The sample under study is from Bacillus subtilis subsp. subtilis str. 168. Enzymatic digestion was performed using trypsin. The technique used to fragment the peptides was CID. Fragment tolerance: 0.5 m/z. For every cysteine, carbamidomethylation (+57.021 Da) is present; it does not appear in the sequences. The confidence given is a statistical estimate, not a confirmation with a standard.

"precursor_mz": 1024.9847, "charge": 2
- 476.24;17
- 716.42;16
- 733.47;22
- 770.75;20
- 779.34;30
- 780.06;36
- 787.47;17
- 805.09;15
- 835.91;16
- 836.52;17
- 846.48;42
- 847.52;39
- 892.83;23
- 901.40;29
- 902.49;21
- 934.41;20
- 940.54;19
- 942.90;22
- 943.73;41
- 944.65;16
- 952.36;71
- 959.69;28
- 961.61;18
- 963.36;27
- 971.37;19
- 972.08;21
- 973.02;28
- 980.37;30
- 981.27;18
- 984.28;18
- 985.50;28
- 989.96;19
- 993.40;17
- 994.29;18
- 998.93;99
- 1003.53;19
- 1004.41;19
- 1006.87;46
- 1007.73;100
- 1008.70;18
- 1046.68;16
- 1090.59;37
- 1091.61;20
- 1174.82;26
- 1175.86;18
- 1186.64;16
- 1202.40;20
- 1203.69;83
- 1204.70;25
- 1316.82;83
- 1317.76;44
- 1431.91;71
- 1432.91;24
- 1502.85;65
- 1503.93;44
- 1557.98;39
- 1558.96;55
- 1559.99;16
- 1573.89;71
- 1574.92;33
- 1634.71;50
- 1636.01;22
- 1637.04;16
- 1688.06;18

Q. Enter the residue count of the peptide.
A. The peptide is 19 residues long.

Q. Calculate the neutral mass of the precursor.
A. 2047.955 Da; that is (m/z − 1.00728) times 2.

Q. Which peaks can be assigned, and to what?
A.
y5	476.24
y8-NH3 or b12²⁺	716.42
y8	733.47
b14²⁺	787.47
y16²⁺	836.52
y9	846.48
b17²⁺	952.36
y10	959.69
b8	961.61
b9	1090.59
b9 M+1	1091.61
b10-NH3	1186.64
b10	1203.69
b10 M+1	1204.70
b11	1316.82
b11 M+1	1317.76
b12	1431.91
b12 M+1	1432.91
b13	1502.85
b13 M+1	1503.93
b14	1573.89
b14 M+1	1574.92
b15	1688.06

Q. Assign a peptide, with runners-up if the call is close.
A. TM[+15.9949]EERLANEILDAANNTGA
Confidence: confident, 99%

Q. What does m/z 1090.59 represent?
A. The ion b9 gives the peak at m/z 1090.59; it corresponds to the first 9 residues (TMEERLANE), charge 1+.

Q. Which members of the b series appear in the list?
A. b8, b9, b10, b11, b12, b13, b14, b15 and b17.

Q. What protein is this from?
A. Small ribosomal subunit protein uS7 (rpsG, P21469), residues 115 to 133.

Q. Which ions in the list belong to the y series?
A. y5, y8, y9, y10 and y16.